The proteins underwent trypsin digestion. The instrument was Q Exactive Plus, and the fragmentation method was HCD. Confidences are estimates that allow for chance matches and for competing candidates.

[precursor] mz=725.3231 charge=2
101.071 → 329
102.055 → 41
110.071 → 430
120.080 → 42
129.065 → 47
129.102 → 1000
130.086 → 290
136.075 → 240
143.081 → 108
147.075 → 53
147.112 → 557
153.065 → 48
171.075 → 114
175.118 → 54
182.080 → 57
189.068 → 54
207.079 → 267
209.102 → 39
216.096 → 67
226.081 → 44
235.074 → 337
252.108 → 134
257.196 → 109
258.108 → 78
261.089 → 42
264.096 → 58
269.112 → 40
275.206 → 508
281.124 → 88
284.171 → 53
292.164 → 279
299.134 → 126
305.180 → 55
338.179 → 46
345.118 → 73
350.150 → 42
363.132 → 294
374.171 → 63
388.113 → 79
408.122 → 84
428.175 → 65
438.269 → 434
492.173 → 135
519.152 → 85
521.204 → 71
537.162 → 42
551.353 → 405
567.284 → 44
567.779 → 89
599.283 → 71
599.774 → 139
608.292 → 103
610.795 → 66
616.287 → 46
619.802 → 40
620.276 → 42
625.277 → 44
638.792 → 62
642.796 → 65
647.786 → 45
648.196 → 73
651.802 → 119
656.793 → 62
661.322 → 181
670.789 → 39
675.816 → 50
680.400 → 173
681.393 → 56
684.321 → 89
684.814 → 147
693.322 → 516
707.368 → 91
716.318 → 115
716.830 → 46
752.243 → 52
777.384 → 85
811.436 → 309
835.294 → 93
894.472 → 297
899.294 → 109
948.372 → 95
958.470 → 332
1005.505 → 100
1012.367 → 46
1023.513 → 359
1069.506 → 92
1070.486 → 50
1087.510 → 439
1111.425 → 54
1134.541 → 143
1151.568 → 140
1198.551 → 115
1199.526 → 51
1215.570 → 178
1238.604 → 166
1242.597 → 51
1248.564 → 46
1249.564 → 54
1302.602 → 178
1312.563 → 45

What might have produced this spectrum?
M(ox)SQEM(ox)MELYKK - highly likely

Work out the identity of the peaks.
y1 147.112, y2 275.206, y3 438.269, y4 551.353, y5 680.400, y6 811.436, y7 958.470, y8 1087.510, y9 1215.570, y9^2+ 608.292, y10 1302.602, y10^2+ 651.802, b2 235.074, b3 363.132, b4 492.173, b7 899.294, b8 1012.367, y1-18 129.102, y1-17 130.086, y2-18 257.196, y7-64 894.472, y8-64 1023.513, y8-18 1069.506, y8-17 1070.486, y9-64 1151.568, y9-17 1198.551, y9-18^2+ 599.283, y9-17^2+ 599.774, y10-64 1238.604, y10-64^2+ 619.802, y10-18^2+ 642.796, b2-64 171.075, b3-64 299.134, b3-18 345.118, b4-64 428.175, b6-18 752.243, b7-64 835.294, b8-64 948.372, a2 207.079, p-64^2+ 693.322, p-18^2+ 716.318, int(SQ) 216.096, int(QE) 258.108, int(ME) 261.089, int(YK) 292.164, int(MEL) 374.171, int(EM(ox)M) 408.122, int(M(ox)MEL) 521.204, Q immonium 101.071, E immonium 102.055, Y immonium 136.075